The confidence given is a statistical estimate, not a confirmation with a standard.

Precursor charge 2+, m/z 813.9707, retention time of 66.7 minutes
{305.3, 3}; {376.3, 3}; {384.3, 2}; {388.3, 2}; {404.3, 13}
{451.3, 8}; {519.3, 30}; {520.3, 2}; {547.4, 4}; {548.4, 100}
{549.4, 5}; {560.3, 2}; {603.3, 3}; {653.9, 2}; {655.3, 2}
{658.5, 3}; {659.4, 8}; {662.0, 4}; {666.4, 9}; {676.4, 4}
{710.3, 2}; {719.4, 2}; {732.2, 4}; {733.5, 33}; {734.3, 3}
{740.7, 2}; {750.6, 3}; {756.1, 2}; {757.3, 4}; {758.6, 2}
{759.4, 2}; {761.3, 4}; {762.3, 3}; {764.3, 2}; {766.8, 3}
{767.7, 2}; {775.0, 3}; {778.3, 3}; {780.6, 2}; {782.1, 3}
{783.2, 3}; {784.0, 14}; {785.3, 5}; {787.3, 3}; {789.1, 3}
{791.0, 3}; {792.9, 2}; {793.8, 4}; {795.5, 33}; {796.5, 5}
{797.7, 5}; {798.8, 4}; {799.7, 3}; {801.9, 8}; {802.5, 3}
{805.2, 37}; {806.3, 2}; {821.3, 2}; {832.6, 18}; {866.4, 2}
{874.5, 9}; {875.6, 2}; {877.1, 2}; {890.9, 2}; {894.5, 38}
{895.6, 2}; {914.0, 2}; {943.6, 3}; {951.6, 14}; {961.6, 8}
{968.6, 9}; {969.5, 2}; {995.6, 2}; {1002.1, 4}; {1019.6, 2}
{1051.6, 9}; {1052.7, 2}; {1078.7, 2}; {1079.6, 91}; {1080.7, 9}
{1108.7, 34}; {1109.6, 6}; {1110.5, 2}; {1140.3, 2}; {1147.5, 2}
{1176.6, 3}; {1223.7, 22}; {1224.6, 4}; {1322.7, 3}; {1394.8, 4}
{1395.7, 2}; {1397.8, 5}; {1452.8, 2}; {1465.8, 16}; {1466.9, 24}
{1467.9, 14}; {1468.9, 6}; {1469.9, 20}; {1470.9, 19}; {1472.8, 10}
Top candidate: [+304.2071]-VDFEVGQPK[+304.2071]
Estimated probability: 0.99
Modified residues: a TMTpro tag on the N-terminus and a TMTpro tag on K9; Formula: C62[13C]14H121N13[15N]4O21; Error: -0.3 ppm; Cleavages seen: 8 of 8; Protein's organism: Drosophila melanogaster
Peak labels: 451.3 y1 +K[+304.2071], 548.4 y2 +P, 676.4 y3 +Q, 733.5 y4 +G, 832.6 y5 +V, 961.6 y6 +E, 1108.7 y7 +F, 1223.7 y8 +D, 404.3 b1 +[+304.2071]-V, 519.3 b2 +D, 666.4 b3 +F, 795.5 b4 +E, 894.5 b5 +V, 951.6 b6 +G, 1079.6 b7 +Q, 1176.6 b8 +P, 658.5 y3-H2O, 659.4 y3-NH3, 943.6 y6-H2O, 376.3 a1, 1051.6 a7, 805.2 p-H2O++, 520.3 b2 isotope, 549.4 y2 isotope, 796.5 b4 isotope, 895.6 b5 isotope, 1080.7 b7 isotope, 1109.6 y7 isotope, 1224.6 y8 isotope

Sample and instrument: The sample is from Drosophila melanogaster. Experimental condition: material: larval brain; extract: streptavidin pull-down of biotinylated proteins. Protein cleavage by trypsin. Fragment spectra were generated by CID and measured on Orbitrap Fusion Lumos. Low-resolution MS/MS; allow 0.5 m/z on fragment masses.